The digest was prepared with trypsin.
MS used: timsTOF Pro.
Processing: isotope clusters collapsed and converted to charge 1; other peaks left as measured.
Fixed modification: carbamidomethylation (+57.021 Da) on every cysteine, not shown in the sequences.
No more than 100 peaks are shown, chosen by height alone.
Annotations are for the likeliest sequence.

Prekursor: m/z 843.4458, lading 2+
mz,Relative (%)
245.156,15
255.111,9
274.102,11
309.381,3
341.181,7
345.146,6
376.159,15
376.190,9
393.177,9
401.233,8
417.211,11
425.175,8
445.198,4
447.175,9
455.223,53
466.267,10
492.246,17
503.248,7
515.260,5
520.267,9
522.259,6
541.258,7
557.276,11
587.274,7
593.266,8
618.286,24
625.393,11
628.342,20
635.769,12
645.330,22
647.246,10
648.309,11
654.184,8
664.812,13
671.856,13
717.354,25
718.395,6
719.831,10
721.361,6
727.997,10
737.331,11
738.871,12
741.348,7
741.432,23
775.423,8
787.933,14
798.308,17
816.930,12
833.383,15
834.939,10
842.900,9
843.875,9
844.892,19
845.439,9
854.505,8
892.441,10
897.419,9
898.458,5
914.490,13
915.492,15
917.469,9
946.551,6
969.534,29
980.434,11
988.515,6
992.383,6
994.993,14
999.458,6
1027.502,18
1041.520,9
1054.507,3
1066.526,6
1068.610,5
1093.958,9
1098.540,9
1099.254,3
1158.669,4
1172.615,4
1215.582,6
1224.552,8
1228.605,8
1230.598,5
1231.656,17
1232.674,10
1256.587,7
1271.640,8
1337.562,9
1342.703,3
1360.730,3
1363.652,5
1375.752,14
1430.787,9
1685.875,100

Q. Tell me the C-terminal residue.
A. Residue: arginine (R).

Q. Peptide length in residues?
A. It contains 15 residues.

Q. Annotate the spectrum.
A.
  515.260 y4
  628.342 y5
  741.432 y6
  854.505 y7
  969.534 y8
  1068.610 y9
  1231.656 y10
  1430.787 y12
  455.223 b5
  618.286 b6
  717.354 b7
  1342.703 y11-NH3
  671.856 y11-NH3²⁺
  1041.520 b10-NH3
  834.939 precursor-NH3²⁺
  1685.875 precursor

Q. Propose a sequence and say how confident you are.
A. SPAAQYVDLLLNPER [confident]

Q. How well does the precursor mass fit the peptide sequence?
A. The error is -0.8 ppm relative to the theoretical m/z of 843.4465.